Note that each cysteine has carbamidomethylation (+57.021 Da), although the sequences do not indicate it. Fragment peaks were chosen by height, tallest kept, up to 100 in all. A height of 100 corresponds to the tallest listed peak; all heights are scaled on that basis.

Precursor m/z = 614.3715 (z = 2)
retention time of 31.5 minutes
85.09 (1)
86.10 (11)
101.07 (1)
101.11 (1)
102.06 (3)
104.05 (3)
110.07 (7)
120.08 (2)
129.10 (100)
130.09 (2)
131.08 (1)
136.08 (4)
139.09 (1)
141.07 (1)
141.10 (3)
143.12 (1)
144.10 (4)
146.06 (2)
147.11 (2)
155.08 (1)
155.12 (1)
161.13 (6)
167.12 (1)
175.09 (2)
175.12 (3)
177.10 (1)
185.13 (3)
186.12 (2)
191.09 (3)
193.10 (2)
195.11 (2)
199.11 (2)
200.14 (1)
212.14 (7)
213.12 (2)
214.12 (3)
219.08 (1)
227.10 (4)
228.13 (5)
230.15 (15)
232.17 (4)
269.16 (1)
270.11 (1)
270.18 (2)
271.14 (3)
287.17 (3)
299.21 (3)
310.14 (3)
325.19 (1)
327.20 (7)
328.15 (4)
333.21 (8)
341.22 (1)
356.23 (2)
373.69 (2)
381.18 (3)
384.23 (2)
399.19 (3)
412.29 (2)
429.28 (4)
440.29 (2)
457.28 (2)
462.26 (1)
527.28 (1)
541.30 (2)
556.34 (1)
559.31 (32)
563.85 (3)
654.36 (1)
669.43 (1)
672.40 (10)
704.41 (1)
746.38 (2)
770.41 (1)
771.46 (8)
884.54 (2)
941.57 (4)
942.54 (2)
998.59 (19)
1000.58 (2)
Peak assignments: no ion series assigned
Match: unidentified
Precursor neutral mass: 1226.728 Da

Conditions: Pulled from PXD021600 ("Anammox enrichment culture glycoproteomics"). The study's record names Candidatus Kuenenia stuttgartensis and Candidatus Brocadia sapporoensis. Conditions of this sample: material: enrichment culture biomass. The peptides come from proteins digested with trypsin. Acquisition details: instrument Q Exactive, fragmentation HCD.